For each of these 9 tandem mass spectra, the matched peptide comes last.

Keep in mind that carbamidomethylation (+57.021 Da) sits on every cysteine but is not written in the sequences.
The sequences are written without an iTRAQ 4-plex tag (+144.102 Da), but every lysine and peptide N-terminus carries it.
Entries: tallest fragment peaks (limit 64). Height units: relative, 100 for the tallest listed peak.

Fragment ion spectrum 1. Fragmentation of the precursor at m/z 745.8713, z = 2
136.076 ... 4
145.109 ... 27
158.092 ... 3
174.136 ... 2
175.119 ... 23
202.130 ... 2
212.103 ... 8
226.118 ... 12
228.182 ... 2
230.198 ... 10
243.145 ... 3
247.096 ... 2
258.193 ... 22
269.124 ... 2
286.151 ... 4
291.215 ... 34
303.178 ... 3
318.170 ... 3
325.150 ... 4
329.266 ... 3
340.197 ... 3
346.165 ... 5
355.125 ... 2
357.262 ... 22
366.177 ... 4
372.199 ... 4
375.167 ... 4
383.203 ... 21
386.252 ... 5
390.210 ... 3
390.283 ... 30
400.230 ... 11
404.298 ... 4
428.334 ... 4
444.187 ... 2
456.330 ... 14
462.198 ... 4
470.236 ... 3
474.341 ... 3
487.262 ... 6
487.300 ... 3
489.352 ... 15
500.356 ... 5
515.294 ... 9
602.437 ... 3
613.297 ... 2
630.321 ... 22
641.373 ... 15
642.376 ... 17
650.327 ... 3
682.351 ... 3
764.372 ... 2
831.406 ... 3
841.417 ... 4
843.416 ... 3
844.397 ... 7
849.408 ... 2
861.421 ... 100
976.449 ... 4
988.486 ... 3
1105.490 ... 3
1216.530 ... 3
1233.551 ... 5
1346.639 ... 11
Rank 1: LQEDPNYSPQR
Reliability: 99%
PTMs: only the fixed ones
Elemental formula: C61[13C]3H99N18[15N]O22
Observed mass: 1489.728 Da
Peak labels: 175.119 y1 +R, 303.178 y2 +Q, 400.230 y3 +P, 487.262 y4 +S, 650.327 y5 +Y, 764.372 y6 +N, 861.421 y7 +P, 976.449 y8 +D, 1105.490 y9 +E, 1233.551 y10 +Q, 258.193 b1 +L, 386.252 b2 +Q, 515.294 b3 +E, 630.321 b4 +D, 841.417 b6 +PN, 158.092 y1-NH3, 286.151 y2-NH3, 383.203 y3-NH3, 470.236 y4-NH3, 843.416 y7-H2O, 844.397 y7-NH3, 1216.530 y10-NH3, 613.297 b4-NH3, 230.198 a1, 487.300 a3, 212.103 internal-PN, 226.118 internal-PQ, 375.167 internal-PNY, 462.198 internal-PNYS, 136.076 imm(Y), 145.109 intact tag

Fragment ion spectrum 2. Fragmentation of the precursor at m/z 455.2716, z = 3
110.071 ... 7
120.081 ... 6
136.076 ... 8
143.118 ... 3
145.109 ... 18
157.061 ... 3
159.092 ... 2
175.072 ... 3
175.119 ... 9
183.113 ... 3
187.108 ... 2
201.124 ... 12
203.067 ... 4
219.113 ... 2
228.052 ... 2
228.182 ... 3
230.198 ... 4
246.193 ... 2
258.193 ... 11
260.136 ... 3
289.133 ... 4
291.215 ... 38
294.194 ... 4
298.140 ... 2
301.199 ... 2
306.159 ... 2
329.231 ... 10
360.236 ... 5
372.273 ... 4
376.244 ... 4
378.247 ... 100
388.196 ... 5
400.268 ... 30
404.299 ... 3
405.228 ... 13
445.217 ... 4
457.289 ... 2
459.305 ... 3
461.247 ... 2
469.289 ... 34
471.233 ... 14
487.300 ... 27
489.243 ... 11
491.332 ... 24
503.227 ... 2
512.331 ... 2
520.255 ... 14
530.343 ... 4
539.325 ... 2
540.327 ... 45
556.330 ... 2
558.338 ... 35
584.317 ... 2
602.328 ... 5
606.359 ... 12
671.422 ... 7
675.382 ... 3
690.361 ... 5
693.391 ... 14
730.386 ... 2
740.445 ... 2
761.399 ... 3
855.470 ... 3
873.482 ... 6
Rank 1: IAASALSDISK
Reliability: 99%
PTMs: only the fixed ones
Elemental formula: C54[13C]6H106N14[15N]2O19
Observed mass: 1362.793 Da
Peak labels: 291.215 y1 +K, 378.247 y2 +S, 491.332 y3 +I, 606.359 y4 +D, 693.391 y5 +S, 258.193 b1 +I, 329.231 b2 +A, 400.268 b3 +A, 487.300 b4 +S, 558.338 b5 +A, 671.422 b6 +L, 873.482 b8 +SD, 360.236 y2-H2O, 675.382 y5-H2O, 469.289 b4-H2O, 540.327 b5-H2O, 740.445 b7-H2O, 855.470 b8-H2O, 230.198 a1, 372.273 a3, 459.305 a4, 530.343 a5, 175.072 internal-SD-CO, 183.113 internal-LS-H2O, 201.124 internal-LS, 203.067 internal-SD, 145.109 intact tag

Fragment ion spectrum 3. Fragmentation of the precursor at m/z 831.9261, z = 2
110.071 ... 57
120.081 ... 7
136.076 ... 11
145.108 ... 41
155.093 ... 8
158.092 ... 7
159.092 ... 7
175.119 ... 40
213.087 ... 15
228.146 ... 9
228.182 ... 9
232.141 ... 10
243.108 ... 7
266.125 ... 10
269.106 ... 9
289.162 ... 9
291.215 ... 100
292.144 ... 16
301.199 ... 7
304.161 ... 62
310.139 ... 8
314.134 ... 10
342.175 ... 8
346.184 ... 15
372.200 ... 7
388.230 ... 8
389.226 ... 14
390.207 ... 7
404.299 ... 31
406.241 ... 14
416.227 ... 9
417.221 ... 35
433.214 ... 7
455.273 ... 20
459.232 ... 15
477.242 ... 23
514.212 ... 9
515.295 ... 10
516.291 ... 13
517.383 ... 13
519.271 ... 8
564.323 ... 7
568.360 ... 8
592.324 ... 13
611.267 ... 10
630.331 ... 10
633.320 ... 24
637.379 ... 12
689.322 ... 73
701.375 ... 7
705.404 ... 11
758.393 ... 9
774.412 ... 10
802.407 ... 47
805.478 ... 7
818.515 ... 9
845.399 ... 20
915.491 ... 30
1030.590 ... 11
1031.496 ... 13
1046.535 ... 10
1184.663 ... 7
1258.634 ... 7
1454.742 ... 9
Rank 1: M(ox)INLSVPDTIDER
Reliability: 99%
PTMs: oxidation on M1
Elemental formula: C67[13C]3H119N18[15N]O25S
Observed mass: 1661.838 Da
Peak labels: 175.119 y1 +R, 304.161 y2 +E, 633.320 y5 +TID, 845.399 y7 +PD, 1031.496 y9 +SV, 1258.634 y11 +NL, 292.144 b1 +M(ox), 519.271 b3 +IN, 158.092 y1-NH3, 455.273 b3-CH4SO, 568.360 b4-CH4SO, 701.375 b5-H2O, 314.134 internal-PDT, 145.108 intact tag

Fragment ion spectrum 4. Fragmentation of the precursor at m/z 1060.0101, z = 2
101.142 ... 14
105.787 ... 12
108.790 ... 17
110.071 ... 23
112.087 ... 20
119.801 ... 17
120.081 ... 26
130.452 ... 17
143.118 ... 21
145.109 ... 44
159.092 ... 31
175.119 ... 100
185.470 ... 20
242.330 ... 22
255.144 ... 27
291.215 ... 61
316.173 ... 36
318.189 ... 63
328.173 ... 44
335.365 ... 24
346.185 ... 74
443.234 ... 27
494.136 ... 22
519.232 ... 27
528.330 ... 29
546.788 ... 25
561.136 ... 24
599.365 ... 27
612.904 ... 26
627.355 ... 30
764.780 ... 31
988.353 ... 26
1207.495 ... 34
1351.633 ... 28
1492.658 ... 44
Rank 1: GGSPLATALEWVNCSCPR
Reliability: 90%
PTMs: only the fixed ones
Elemental formula: C87[13C]3H143N26[15N]O28S2
Observed mass: 2118.006 Da
Peak labels: 175.119 y1 +R, 519.232 y4 +SCP, 1207.495 y9, 1492.658 y12 +TAL, 346.185 b3 +GGS, 443.234 b4 +P, 627.355 b6 +LA, 255.144 y2-NH3, 328.173 b3-H2O, 318.189 a3, 599.365 a6, 112.087 imm(R-NH3), 159.092 imm(W), 145.109 intact tag

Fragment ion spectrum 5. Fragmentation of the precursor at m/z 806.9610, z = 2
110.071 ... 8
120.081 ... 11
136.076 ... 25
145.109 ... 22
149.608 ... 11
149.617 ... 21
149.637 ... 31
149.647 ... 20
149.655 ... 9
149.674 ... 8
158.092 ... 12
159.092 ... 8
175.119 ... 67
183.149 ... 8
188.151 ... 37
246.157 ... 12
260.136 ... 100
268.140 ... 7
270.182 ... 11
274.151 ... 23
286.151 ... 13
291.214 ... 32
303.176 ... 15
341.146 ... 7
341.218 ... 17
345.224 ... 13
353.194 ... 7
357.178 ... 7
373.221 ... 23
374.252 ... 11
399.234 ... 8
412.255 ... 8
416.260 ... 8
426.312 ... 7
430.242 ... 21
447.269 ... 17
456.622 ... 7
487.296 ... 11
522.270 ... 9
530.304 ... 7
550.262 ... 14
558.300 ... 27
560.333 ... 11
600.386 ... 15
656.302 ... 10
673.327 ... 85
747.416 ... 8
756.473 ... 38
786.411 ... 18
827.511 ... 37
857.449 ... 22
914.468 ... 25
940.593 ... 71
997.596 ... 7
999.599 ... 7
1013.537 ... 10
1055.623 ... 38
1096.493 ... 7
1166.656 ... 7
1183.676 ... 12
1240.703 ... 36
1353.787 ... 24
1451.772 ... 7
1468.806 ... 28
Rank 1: DLGQDLAGVIAIQR
Reliability: 99%
PTMs: only the fixed ones
Elemental formula: C67[13C]3H121N20[15N]O22
Observed mass: 1611.907 Da
Peak labels: 175.119 y1 +R, 303.176 y2 +Q, 416.260 y3 +I, 487.296 y4 +A, 600.386 y5 +I, 756.473 y7 +GV, 827.511 y8 +A, 940.593 y9 +L, 1055.623 y10 +D, 1183.676 y11 +Q, 1240.703 y12 +G, 1353.787 y13 +L, 260.136 b1 +D, 373.221 b2 +L, 430.242 b3 +G, 558.300 b4 +Q, 673.327 b5 +D, 786.411 b6 +L, 857.449 b7 +A, 914.468 b8 +G, 1013.537 b9 +V, 158.092 y1-NH3, 286.151 y2-NH3, 399.234 y3-NH3, 1166.656 y11-NH3, 656.302 b5-NH3, 345.224 a2, 530.304 a4, 270.182 internal-GVI, 341.218 internal-LAGV, 357.178 internal-QDL, 145.109 intact tag

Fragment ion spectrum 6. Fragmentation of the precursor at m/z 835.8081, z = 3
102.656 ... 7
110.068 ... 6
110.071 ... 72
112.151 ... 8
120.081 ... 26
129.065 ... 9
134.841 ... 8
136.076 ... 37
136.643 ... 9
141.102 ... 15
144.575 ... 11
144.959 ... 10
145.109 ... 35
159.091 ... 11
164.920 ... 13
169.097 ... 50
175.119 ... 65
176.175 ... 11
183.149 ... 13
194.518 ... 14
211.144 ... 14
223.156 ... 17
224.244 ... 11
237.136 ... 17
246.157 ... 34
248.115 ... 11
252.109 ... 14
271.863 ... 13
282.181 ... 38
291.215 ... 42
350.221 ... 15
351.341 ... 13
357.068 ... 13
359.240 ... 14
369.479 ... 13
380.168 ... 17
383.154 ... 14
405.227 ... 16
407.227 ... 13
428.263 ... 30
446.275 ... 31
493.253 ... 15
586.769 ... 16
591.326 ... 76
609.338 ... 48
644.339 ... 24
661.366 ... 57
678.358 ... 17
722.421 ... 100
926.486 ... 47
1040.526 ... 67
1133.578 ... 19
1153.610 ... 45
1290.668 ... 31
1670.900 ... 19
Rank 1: TLSYLLPAIVHINHQPFLER
Reliability: 99%
PTMs: only the fixed ones
Elemental formula: C115[13C]3H185N30[15N]O29
Observed mass: 2504.402 Da
Peak labels: 175.119 y1 +R, 661.366 y5, 926.486 y7 +HQ, 1040.526 y8 +N, 1153.610 y9 +I, 1290.668 y10 +H, 1670.900 y14, 246.157 b1 +T, 359.240 b2 +L, 446.275 b3 +S, 609.338 b4 +Y, 722.421 b5 +L, 644.339 y5-NH3, 428.263 b3-H2O, 591.326 b4-H2O, 141.102 internal-PA-CO, 169.097 internal-PA, 183.149 internal-LP-CO, 211.144 internal-LP, 237.136 internal-VH, 252.109 internal-NH, 282.181 internal-LPA, 350.221 internal-IVH, 380.168 internal-NHQ, 493.253 internal-INHQ, 110.071 imm(H), 120.081 imm(F), 136.076 imm(Y), 145.109 intact tag

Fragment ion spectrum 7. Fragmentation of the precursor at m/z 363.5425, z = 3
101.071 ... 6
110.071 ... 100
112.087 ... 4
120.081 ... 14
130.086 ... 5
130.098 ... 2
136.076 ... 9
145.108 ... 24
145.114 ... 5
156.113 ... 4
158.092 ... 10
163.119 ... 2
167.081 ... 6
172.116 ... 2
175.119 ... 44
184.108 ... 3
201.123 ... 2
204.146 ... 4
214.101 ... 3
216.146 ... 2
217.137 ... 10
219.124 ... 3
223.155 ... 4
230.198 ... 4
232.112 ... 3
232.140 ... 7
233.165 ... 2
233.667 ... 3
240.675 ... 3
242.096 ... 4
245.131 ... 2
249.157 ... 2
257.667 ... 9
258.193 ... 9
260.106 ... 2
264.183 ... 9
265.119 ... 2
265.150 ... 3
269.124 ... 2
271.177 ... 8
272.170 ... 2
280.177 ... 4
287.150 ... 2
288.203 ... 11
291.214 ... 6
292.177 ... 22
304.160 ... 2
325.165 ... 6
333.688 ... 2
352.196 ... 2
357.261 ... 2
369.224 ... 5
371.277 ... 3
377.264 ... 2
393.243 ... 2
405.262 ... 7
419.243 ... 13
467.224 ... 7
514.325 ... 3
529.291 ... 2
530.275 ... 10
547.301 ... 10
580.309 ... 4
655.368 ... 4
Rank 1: FLHQMIR
Reliability: 99%
PTMs: only the fixed ones
Elemental formula: C47[13C]3H81N14[15N]O10S
Observed mass: 1087.606 Da
Peak labels: 175.119 y1 +R, 288.203 y2 +I, 419.243 y3 +M, 547.301 y4 +Q, 292.177 b1 +F, 405.262 b2 +L, 158.092 y1-NH3, 271.177 y2-NH3, 529.291 y4-H2O, 530.275 y4-NH3, 264.183 a1, 377.264 a2, 514.325 a3, 217.137 internal-MI-CO, 232.112 internal-QM-CO, 245.131 internal-MI, 260.106 internal-QM, 101.071 imm(Q), 110.071 imm(H), 112.087 imm(R-NH3), 120.081 imm(F), 145.108 intact tag

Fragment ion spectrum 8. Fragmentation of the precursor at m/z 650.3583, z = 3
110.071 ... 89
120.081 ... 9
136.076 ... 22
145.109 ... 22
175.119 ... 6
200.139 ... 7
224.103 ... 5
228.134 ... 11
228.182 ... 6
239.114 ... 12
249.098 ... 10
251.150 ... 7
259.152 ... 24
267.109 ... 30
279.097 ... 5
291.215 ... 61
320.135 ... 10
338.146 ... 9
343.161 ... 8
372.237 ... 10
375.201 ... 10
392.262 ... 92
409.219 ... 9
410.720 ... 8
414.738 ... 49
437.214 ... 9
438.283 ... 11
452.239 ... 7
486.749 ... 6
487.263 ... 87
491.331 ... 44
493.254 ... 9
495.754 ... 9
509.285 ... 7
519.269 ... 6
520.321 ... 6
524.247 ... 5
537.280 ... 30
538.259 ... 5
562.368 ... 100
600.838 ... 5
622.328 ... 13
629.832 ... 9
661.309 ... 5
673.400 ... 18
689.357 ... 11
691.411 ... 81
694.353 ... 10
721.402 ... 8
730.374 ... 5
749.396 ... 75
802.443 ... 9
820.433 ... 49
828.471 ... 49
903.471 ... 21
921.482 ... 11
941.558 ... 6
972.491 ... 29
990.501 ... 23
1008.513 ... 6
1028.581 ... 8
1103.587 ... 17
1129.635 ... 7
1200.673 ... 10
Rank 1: NLDYVATSIHEAVTK
Reliability: 99%
PTMs: only the fixed ones
Elemental formula: C81[13C]6H141N21[15N]2O27
Observed mass: 1948.053 Da
Peak labels: 291.215 y1 +K, 392.262 y2 +T, 491.331 y3 +V, 562.368 y4 +A, 691.411 y5 +E, 828.471 y6 +H, 414.738 y6++, 941.558 y7 +I, 1028.581 y8 +S, 1129.635 y9 +T, 1200.673 y10 +A, 600.838 y10++, 259.152 b1 +N, 372.237 b2 +L, 487.263 b3 +D, 749.396 b5 +YV, 820.433 b6 +A, 921.482 b7 +T, 1008.513 b8 +S, 629.832 b10++ +IH, 694.353 b11++ +E, 673.400 y5-H2O, 903.471 b7-H2O, 990.501 b8-H2O, 1103.587 b9-H2O, 721.402 a5, 239.114 internal-HE-CO, 249.098 internal-HE-H2O, 251.150 internal-IH, 267.109 internal-HE, 279.097 internal-DY, 320.135 internal-HEA-H2O, 338.146 internal-HEA, 437.214 internal-HEAV, 110.071 imm(H), 136.076 imm(Y), 145.109 intact tag

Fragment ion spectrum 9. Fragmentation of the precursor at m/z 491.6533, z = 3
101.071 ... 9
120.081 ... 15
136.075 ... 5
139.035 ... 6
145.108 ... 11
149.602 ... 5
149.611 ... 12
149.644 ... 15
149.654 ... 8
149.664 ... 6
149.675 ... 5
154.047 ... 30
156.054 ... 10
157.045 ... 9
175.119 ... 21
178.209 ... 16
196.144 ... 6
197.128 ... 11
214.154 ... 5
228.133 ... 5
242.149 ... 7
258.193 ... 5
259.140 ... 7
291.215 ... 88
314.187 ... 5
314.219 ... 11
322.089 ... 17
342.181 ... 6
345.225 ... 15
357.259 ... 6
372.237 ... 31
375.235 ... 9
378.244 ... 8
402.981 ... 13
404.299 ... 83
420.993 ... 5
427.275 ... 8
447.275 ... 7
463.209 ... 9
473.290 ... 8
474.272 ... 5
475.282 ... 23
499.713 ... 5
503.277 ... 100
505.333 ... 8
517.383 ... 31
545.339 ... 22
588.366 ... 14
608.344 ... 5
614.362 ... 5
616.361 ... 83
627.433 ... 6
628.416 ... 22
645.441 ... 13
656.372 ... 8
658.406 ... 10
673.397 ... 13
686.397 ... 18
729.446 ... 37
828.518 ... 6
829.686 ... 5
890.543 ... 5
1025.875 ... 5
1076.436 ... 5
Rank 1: LNMILVQILK
Reliability: 99%
PTMs: only the fixed ones
Elemental formula: C63[13C]6H125N15[15N]2O15S
Observed mass: 1471.938 Da
Peak labels: 291.215 y1 +K, 404.299 y2 +L, 517.383 y3 +I, 645.441 y4 +Q, 258.193 b1 +L, 372.237 b2 +N, 503.277 b3 +M, 616.361 b4 +I, 729.446 b5 +L, 828.518 b6 +V, 627.433 y4-H2O, 628.416 y4-NH3, 475.282 a3, 588.366 a4, 214.154 internal-QI-CO, 228.133 internal-VQ, 242.149 internal-QI, 101.071 imm(Q), 145.108 intact tag

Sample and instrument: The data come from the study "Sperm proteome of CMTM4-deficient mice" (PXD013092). Sample species: Mus musculus. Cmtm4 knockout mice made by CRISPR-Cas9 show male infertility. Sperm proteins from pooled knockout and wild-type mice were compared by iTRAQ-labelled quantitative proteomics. Sample conditions: material: sperm; itraq mix: Cmtm4 knockout and wild type. Peptides were generated by digestion with trypsin. Data acquired on Q Exactive.